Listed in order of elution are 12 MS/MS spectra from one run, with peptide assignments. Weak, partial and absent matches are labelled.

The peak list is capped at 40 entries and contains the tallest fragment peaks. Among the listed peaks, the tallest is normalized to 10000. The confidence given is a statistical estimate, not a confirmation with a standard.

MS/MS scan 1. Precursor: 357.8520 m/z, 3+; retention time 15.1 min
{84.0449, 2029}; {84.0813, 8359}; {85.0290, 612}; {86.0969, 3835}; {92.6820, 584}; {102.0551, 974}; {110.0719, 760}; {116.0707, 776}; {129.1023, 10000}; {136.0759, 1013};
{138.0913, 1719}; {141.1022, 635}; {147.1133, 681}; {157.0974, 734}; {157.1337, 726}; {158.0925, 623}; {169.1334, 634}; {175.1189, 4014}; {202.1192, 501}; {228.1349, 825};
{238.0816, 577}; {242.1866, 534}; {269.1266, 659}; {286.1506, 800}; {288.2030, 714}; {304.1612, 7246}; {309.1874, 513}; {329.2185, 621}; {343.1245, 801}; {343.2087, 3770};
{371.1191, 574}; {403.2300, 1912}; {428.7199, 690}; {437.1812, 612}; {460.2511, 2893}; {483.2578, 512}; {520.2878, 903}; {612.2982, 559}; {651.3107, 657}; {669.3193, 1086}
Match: KISN(-17.03)GEGVER
Est. probability: 70%
Precursor neutral mass: 1070.534 Da
Assignments:
| m/z | ion |
|---|---|
| 84.08 | imm(K-NH3) |
| 304.16 | y2+ |
| 175.12 | y1+ |
| 86.10 | imm(L/I) |
| 460.25 | y4+ |
| 84.04 | imm(E-H2O) |
| 403.23 | y3+ |
| 669.32 | b7+ |
| 102.06 | imm(E) |
| 286.15 | y2-H2O+ |
| 651.31 | b7-H2O+ |
| 158.09 | y1-NH3+ |
| 329.22 | b3+ |
| 371.12 | SN(-17.03)GE internal |
| 612.30 | b6+ |
| 242.19 | b2+ |
| 483.26 | b5+ |
| 202.12 | y3++ |

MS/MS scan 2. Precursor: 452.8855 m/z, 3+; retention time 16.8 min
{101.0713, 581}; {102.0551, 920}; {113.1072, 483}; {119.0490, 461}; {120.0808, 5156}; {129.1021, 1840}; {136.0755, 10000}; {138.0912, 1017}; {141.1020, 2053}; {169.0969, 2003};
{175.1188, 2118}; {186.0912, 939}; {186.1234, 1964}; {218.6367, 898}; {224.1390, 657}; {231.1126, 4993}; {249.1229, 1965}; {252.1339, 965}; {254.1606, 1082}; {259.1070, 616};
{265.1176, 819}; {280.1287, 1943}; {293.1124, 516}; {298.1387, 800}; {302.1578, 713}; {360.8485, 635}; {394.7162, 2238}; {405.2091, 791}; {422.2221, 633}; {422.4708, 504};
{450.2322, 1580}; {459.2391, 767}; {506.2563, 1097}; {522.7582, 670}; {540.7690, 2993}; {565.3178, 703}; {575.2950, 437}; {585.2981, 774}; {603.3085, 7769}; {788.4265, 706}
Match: EFYEK(+57.02)PTTER
Est. probability: 90%
Precursor neutral mass: 1355.635 Da
Assignments:
| m/z | ion |
|---|---|
| 136.08 | imm(Y) |
| 603.31 | y5+ |
| 120.08 | imm(F) |
| 540.77 | y8++ |
| 394.72 | y6++ |
| 175.12 | y1+ |
| 249.12 | a2+ |
| 450.23 | y7-H2O++ |
| 506.26 | y4+ |
| 102.06 | a1+ |
| 265.12 | YE-CO internal |
| 405.21 | y3+ |
| 585.30 | y5-H2O+ |
| 459.24 | y7++ |
| 302.16 | y5++ |
| 788.43 | y6+ |
| 360.85 | y8+++ |
| 259.11 | b2-H2O+ |
| 293.11 | YE internal |

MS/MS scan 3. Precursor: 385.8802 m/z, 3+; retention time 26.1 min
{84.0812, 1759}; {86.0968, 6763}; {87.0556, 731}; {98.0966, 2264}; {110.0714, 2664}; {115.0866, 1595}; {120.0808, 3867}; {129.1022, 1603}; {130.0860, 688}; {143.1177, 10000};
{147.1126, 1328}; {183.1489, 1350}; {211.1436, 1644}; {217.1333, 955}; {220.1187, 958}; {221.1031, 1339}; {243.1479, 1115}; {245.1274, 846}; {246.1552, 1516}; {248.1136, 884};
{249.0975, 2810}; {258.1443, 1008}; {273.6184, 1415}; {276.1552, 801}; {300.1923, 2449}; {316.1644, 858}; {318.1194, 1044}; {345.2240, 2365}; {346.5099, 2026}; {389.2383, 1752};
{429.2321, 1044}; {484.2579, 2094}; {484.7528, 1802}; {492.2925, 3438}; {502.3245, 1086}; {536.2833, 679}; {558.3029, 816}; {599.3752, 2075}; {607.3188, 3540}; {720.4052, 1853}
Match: (+57.02)-LQHIDFVRA
Est. probability: 70%
Precursor neutral mass: 1154.619 Da
Assignments:
| m/z | ion |
|---|---|
| 143.12 | a1+ |
| 86.10 | imm(L/I) |
| 120.08 | imm(F) |
| 607.32 | y5+ |
| 492.29 | y4+ |
| 110.07 | imm(H) |
| 345.22 | y3+ |
| 484.26 | y8-H2O++ |
| 720.41 | y6+ |
| 484.75 | y8-NH3++ |
| 246.16 | y2+ |
| 429.23 | y7++ |

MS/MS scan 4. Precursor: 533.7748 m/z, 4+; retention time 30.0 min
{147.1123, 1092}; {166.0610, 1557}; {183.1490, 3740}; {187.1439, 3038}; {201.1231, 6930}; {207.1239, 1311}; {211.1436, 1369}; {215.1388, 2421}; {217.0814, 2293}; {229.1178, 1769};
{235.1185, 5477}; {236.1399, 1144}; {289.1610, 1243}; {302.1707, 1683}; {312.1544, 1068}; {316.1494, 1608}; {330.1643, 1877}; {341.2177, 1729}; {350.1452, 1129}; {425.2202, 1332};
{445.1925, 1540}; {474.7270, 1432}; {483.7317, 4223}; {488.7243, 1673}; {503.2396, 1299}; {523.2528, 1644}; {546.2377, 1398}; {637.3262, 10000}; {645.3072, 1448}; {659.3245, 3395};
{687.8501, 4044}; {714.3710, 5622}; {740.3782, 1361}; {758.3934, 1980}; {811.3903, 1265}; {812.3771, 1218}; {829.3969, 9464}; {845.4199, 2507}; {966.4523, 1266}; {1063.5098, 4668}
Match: ISELSEWQIDTLRDEVAK
Est. probability: 40%
Precursor neutral mass: 2131.070 Da
Assignments:
| m/z | ion |
|---|---|
| 201.12 | b2+ |
| 659.32 | b6+ |
| 330.16 | b3+ |
| 302.17 | a3+ |
| 147.11 | y1+ |
| 312.15 | b3-H2O+ |

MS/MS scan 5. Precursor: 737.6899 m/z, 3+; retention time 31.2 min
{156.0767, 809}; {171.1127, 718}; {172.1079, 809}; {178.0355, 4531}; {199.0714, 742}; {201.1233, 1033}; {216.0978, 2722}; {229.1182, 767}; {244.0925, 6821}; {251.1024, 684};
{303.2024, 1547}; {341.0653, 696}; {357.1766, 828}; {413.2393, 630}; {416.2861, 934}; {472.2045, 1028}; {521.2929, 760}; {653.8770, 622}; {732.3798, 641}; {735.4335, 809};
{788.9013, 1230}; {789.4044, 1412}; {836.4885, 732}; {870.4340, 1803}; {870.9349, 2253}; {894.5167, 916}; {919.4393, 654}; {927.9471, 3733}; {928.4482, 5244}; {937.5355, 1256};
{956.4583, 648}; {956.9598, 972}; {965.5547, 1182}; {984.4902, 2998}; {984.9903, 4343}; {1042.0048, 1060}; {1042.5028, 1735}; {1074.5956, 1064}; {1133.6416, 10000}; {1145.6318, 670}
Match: (+57.02)-ADIDYNTSEAHTTYGVIGVK
Est. probability: 55%
Other candidates: AD(+57.02)IDYNTSEAHTTYGVIGVK (prob. 10%); AD(+57.02)IDYNTSEAHTTYGVLGVK (prob. 10%)
Precursor neutral mass: 2210.048 Da
Assignments for the leading candidate:
| m/z | ion |
|---|---|
| 244.09 | b2+ |
| 928.45 | y17++ M+1 |
| 984.99 | y18++ M+1 |
| 927.95 | y17++ |
| 984.49 | y18++ |
| 216.10 | a2+ |
| 870.93 | y16++ M+1 |
| 870.43 | y16++ |
| 1042.50 | y19++ M+1 |
| 303.20 | y3+ |
| 789.40 | y15++ M+1 |
| 937.54 | y9+ |
| 788.90 | y15++ |
| 1074.60 | y10+ |
| 1042.00 | y19++ |
| 201.12 | DI-CO internal |
| 472.20 | b4+ |
| 416.29 | y4+ |
| 357.18 | b3+ |
| 735.43 | y7+ |
| 229.12 | DI internal |
| 836.49 | y8+ |
| 171.11 | IG internal |
| 1145.63 | y11+ |
| 919.44 | y17-NH3++ |

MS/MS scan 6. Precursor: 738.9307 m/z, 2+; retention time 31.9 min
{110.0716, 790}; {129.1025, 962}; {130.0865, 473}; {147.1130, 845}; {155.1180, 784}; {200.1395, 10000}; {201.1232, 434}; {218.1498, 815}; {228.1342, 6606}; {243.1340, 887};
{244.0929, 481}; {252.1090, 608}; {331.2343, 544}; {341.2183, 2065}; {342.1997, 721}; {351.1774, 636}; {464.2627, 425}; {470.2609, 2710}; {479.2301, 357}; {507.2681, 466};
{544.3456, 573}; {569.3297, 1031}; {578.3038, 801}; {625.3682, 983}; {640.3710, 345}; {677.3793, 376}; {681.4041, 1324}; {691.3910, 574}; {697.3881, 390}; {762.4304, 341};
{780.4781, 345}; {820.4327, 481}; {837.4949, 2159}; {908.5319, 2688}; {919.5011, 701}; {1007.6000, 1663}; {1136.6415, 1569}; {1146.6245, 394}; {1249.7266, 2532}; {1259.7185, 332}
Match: (+57.02)-AVLEVAGVHNVLAK
Est. probability: 70%
Precursor neutral mass: 1475.847 Da
Assignments:
| m/z | ion |
|---|---|
| 200.14 | a2+ |
| 228.13 | b2+ |
| 470.26 | b4+ |
| 908.53 | y9+ |
| 1249.73 | y12+ |
| 837.49 | y8+ |
| 341.22 | b3+ |
| 1007.60 | y10+ |
| 1136.64 | y11+ |
| 681.40 | y6+ |
| 569.33 | b5+ |
| 625.37 | y12++ |
| 129.10 | y1-H2O+ |
| 243.13 | LE internal |
| 147.11 | y1+ |
| 218.15 | y2+ |
| 110.07 | imm(H) |
| 342.20 | VLE internal |
| 351.18 | VHN internal |
| 252.11 | HN internal |
| 544.35 | y5+ |
| 331.23 | y3+ |
| 130.09 | y1-NH3+ |
| 201.12 | y2-NH3+ |
| 464.26 | HNVL internal |
| 1146.62 | b11+ |
| 697.39 | b7+ |
| 640.37 | b6+ |
| 780.48 | y7+ |
| 1259.72 | b12+ |

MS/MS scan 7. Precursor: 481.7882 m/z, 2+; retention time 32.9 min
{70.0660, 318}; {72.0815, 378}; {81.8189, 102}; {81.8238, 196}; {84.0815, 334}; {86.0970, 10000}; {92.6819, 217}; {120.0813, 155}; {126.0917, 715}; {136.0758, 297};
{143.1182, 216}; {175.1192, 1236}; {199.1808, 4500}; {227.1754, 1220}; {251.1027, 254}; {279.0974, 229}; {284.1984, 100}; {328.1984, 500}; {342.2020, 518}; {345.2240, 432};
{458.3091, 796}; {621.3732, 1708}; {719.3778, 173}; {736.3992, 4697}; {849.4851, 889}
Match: LLDYLK(+42.01)R
Est. probability: 90%
Precursor neutral mass: 961.562 Da
Assignments:
| m/z | ion |
|---|---|
| 86.10 | imm(L/I) |
| 736.40 | y5+ |
| 199.18 | a2+ |
| 621.37 | y4+ |
| 175.12 | y1+ |
| 227.18 | b2+ |
| 849.49 | y6+ |
| 458.31 | y3+ |
| 126.09 | imm(K(ac)-NH3) |
| 342.20 | b3+ |
| 328.20 | y2-NH3+ |
| 345.22 | y2+ |
| 136.08 | imm(Y) |
| 251.10 | DY-CO internal |
| 279.10 | DY internal |
| 143.12 | imm(K(ac)) |
| 719.38 | y5-NH3+ |
| 284.20 | LK(+42.01) internal |

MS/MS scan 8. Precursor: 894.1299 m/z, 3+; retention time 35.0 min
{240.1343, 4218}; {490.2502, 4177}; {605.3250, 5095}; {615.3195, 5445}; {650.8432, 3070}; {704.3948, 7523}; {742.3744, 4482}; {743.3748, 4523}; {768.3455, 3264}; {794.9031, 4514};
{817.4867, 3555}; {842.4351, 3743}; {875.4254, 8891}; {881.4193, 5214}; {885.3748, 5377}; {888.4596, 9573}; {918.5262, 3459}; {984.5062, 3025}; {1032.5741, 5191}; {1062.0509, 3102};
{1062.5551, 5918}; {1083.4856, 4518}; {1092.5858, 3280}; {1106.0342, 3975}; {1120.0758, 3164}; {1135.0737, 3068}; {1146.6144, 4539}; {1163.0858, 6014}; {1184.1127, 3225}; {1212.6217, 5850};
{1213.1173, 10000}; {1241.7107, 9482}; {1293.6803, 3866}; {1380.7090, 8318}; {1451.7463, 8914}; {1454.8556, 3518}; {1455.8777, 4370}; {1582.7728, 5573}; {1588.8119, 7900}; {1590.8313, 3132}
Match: KQVSDGVAH(+57.02)IHASFNNTIVTITDR
Est. probability: 30%
Other candidates: KQVSD(+57.02)GVAHIHASFNNTIVTITDR (prob. 5%)
Too few site-determining ions to place the modification firmly.
Precursor neutral mass: 2679.368 Da
Assignments for the leading candidate:
| m/z | ion |
|---|---|
| 1213.12 | y22++ M+1 |
| 888.46 | prec-NH3+++ |
| 1451.75 | y13+ |
| 1380.71 | y12+ |
| 1588.81 | y14+ |
| 704.39 | y6+ |
| 1163.09 | y21++ |
| 1062.56 | y19++ M+1 |
| 1212.62 | y22++ |
| 615.32 | b6+ |
| 1032.57 | y9+ |
| 605.33 | y5+ |
| 1146.61 | y10+ |
| 794.90 | y14++ |
| 240.13 | b2-NH3+ |
| 490.25 | b9++ |
| 1293.68 | y11+ |
| 842.44 | y15-H2O++ |
| 817.49 | y7+ |
| 918.53 | y8+ |
| 1092.59 | b10+ |
| 1062.05 | y19++ |
| 650.84 | b12++ |

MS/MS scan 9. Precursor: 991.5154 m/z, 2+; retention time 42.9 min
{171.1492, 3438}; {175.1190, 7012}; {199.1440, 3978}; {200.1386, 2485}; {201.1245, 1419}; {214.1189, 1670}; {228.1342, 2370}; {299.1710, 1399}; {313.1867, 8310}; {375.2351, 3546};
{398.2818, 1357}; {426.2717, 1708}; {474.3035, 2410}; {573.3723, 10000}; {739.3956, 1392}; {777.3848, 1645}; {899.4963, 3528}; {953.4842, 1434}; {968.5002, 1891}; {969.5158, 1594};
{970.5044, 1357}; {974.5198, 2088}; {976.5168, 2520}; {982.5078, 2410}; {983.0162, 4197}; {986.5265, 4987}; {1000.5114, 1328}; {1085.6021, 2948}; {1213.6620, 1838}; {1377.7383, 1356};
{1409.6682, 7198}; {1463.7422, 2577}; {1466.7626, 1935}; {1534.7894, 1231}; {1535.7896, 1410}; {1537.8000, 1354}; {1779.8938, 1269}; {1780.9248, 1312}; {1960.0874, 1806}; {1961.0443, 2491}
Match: no reliable match
Precursor neutral mass: 1981.016 Da

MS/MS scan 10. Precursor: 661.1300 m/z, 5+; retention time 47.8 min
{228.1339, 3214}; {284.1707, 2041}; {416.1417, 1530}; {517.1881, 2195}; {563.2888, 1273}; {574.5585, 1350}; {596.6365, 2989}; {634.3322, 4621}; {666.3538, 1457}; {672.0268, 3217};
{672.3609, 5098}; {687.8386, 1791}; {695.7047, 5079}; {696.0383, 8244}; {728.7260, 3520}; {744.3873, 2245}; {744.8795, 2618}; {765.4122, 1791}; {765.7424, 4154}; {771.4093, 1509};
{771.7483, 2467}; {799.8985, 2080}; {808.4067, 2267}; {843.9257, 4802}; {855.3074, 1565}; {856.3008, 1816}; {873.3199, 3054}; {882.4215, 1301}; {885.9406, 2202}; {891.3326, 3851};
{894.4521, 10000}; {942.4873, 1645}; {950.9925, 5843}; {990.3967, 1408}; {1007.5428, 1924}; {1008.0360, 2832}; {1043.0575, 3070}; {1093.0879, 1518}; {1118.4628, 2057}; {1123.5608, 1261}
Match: DANDTGSTEVQVALLTAQINHLQGH(+57.02)FAEHK
Est. probability: 45%
Other candidates: DANDTGSTEVQVALLTAQINHLQGHFAE(+57.02)HK (prob. 20%); DANDTGSTEVQVALLTAQINHLQGHFAEH(+57.02)K (prob. 5%)
Too few site-determining ions to place the modification firmly.
Precursor neutral mass: 3300.614 Da
Assignments for the leading candidate:
| m/z | ion |
|---|---|
| 894.45 | y15++ |
| 696.04 | y18+++ M+1 |
| 950.99 | y16++ |
| 672.36 | y17+++ M+1 |
| 695.70 | y18+++ |
| 843.93 | y14++ |
| 634.33 | y16+++ |
| 891.33 | b9+ |
| 728.73 | y19+++ |
| 672.03 | y17+++ |
| 228.13 | VQ internal |
| 1043.06 | y18++ |
| 873.32 | b9-H2O+ |
| 596.64 | y15+++ |
| 1008.04 | y17++ M+1 |
| 771.75 | y20+++ M+1 |
| 808.41 | y13++ |
| 744.39 | y12++ |
| 885.94 | y15-NH3++ |
| 517.19 | b5+ |
| 799.90 | y13-NH3++ |
| 1118.46 | b11+ |
| 284.17 | y2+ |
| 1007.54 | y17++ |
| 687.84 | y11++ |
| 942.49 | y16-NH3++ |
| 416.14 | b4+ |
| 771.41 | y20+++ |
| 990.40 | b10+ |
| 882.42 | y7+ |
| 1123.56 | y9+ |

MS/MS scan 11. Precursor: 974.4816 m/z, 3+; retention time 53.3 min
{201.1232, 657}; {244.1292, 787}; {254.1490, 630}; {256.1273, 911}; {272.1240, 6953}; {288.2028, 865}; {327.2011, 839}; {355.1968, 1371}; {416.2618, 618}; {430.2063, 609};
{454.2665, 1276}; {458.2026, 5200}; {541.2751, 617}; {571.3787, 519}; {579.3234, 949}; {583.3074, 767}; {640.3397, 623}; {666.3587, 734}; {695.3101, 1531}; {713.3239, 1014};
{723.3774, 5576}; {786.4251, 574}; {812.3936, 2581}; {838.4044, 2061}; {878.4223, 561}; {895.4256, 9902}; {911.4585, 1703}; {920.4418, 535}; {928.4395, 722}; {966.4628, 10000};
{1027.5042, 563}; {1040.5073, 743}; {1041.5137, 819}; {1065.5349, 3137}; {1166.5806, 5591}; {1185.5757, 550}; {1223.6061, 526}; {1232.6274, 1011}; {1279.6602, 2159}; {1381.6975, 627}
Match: (+57.02)-VDWPSAVVEGGSSGSGLLTVAGDGSYQLR
Est. probability: 70%
Precursor neutral mass: 2920.423 Da
Assignments:
| m/z | ion |
|---|---|
| 966.46 | y9+ |
| 895.43 | y8+ |
| 272.12 | b2+ |
| 1166.58 | y11+ |
| 723.38 | y6+ |
| 458.20 | b3+ |
| 1065.53 | y10+ |
| 812.39 | b7+ |
| 1279.66 | y12+ |
| 838.40 | y7+ |
| 911.46 | b8+ |
| 695.31 | b6-H2O+ |
| 355.20 | PSAV internal |
| 454.27 | PSAVV internal |
| 713.32 | b6+ |
| 1232.63 | y26++ |
| 579.32 | y4+ |
| 256.13 | PSA internal |
| 288.20 | y2+ |
| 1041.51 | b9+ M+1 |
| 244.13 | a2+ |
| 583.31 | PSAVVE internal |
| 1040.51 | b9+ |
| 666.36 | y5+ |
| 201.12 | TV internal |
| 640.34 | y12++ |
| 416.26 | y3+ |
| 430.21 | a3+ |
| 1223.61 | y26-H2O++ |

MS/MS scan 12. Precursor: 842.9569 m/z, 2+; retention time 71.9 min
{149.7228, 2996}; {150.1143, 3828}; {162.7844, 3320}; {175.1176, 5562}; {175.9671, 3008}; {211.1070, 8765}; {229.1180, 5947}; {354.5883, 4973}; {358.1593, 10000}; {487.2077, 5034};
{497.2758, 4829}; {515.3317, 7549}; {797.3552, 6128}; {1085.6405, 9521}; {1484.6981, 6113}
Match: (+42.01)-SVEELNTELLNLLR
Est. probability: 40%
Precursor neutral mass: 1683.899 Da
Assignments:
| m/z | ion |
|---|---|
| 358.16 | b3+ |
| 1085.64 | y9+ |
| 211.11 | b2-H2O+ |
| 515.33 | y4+ |
| 797.36 | b7-H2O+ |
| 229.12 | b2+ |
| 175.12 | y1+ |
| 487.21 | b4+ |

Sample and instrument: For digestion, trypsin was used. These are HCD spectra.